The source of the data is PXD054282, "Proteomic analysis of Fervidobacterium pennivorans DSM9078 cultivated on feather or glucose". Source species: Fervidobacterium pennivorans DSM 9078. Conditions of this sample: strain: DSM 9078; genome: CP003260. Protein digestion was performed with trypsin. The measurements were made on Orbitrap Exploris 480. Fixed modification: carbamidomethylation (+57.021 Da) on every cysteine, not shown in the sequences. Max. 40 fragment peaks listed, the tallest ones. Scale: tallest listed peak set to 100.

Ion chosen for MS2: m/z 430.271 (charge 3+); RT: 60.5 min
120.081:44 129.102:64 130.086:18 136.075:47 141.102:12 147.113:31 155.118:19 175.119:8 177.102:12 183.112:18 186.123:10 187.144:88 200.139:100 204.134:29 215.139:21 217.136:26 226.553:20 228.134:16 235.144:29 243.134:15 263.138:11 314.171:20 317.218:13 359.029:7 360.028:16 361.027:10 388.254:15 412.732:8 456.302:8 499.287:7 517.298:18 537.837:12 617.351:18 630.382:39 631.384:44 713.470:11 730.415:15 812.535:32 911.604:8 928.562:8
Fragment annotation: 147.11 -> y1 +K, 713.47 -> y6, 812.54 -> y7 +V, 911.60 -> y8 +V, 456.30 -> y8^2, 537.84 -> y9^2 +Y, 215.14 -> b2 +TL, 129.10 -> y1-H2O, 130.09 -> y1-NH3, 187.14 -> a2, 136.08 -> Y immonium
Suggested sequence: TLYVVLRSPLK
Assignment confidence: very strong
Mods: none
Bond coverage: 5 of 10
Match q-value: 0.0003
Organism: Fervidobacterium pennivorans
Measured neutral mass: 1287.791 Da
Order not fixed by the main ion series: T1-L2, L6-L10